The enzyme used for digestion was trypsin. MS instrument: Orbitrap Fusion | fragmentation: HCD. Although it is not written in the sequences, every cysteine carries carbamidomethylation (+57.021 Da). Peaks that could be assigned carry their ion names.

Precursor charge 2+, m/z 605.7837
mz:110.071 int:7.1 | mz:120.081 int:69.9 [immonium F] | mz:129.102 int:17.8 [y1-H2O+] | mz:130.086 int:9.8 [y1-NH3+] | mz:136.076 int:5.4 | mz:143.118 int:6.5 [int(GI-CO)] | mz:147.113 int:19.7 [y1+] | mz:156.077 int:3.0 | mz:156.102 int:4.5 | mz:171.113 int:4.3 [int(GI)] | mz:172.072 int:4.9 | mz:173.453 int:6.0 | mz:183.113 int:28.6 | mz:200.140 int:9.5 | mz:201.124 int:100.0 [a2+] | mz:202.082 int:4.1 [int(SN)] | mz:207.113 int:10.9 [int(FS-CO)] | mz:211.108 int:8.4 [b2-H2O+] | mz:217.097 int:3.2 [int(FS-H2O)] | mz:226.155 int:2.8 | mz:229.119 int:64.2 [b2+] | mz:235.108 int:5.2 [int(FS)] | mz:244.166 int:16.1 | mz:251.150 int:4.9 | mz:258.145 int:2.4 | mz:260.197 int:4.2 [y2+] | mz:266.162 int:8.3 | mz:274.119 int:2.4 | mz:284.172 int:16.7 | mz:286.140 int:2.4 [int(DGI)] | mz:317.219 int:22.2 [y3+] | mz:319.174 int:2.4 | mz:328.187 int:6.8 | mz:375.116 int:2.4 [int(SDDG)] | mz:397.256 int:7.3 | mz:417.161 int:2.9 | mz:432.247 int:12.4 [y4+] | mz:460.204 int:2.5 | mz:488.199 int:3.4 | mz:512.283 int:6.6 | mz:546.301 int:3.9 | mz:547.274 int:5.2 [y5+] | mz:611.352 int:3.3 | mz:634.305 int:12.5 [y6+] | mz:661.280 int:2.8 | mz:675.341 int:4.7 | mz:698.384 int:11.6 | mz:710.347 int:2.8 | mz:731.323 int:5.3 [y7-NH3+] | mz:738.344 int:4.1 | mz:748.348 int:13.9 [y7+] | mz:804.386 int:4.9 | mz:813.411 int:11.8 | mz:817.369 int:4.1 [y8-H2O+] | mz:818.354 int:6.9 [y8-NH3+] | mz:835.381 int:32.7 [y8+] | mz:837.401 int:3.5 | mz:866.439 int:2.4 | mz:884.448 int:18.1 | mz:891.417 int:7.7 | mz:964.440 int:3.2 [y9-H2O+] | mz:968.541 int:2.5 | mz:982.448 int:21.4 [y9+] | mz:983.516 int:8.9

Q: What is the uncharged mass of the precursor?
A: Using (m/z − 1.00728) × 2, the mass is 1209.553 Da.

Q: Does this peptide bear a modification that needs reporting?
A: None.

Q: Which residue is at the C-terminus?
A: It is lysine (K).

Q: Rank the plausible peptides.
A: EVFSNSDDGIK, confident

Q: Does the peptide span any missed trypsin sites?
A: No.

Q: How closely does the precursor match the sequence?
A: Since the calculated m/z is 605.7829, the error works out to +1.2 ppm.

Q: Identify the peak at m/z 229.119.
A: m/z 229.119, ion b2+, the first 2 residues (EV), charge 1+.